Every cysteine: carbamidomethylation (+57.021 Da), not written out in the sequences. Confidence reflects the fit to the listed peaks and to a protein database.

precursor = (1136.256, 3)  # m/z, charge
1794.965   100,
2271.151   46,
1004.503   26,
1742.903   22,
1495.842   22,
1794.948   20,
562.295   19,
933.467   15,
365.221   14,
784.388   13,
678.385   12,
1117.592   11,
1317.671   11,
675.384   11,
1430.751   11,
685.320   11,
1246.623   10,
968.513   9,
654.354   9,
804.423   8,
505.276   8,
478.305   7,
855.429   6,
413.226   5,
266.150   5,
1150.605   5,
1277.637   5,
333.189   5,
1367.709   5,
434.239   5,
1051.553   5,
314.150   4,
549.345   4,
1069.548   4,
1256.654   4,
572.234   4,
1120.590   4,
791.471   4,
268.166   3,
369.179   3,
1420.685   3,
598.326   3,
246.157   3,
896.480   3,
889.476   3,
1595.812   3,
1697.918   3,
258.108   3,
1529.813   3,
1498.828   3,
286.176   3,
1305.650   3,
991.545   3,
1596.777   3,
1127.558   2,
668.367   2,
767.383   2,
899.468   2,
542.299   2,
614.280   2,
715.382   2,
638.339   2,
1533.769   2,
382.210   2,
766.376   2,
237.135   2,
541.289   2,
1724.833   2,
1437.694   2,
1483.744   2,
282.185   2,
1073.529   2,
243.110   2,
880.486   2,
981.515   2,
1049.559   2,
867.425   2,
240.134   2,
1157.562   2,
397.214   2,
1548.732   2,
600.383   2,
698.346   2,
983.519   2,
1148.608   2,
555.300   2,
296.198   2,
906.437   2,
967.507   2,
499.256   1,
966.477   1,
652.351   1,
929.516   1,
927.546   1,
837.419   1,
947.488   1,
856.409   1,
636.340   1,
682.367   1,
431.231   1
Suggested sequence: ADAGGEALVALTVDDTIPPAVLAEIAEEIGATSAR
ID confidence: almost certain, 99%
Modified residues: none; Theoretical neutral mass: 3405.7515 Da; Bonds covered: 23 of 34; Protein match: D-3-phosphoglycerate dehydrogenase (serA1, A0ABY3YXS1)
What each peak is: 1794.965 y18, 1004.503 y10, 562.295 y6, 933.467 y9, 365.221 PPAV internal, 784.388 b9, 1117.592 y11, 1317.671 y13, 675.384 y7, 1430.751 y14, 685.320 b8, 1246.623 y12, 968.513 b11, 804.423 y8, 505.276 y5, 478.305 PPAVL internal, 855.429 b10, 266.150 PPA internal, 1150.605 b13-H2O, 333.189 y3, 434.239 y4, 1051.553 b12-H2O, 549.345 PPAVLA internal, 1069.548 b12, 572.234 b7, 268.166 PAV internal, 246.157 y2, 889.476 y18-NH3^2+, 1697.918 y17, 258.108 b3, 1529.813 y15, 286.176 ALT internal, 766.376 b9-H2O, 837.419 b10-H2O

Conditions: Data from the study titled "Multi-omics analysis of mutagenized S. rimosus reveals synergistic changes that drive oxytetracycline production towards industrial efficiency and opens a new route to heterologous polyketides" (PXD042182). The sample originates from Streptomyces rimosus subsp. rimosus. Sample conditions: material: cells. For digestion, trypsin was used. Instrument | Q Exactive HF. Fragment m/z values are singly charged equivalents where a charge could be assigned, and as recorded otherwise.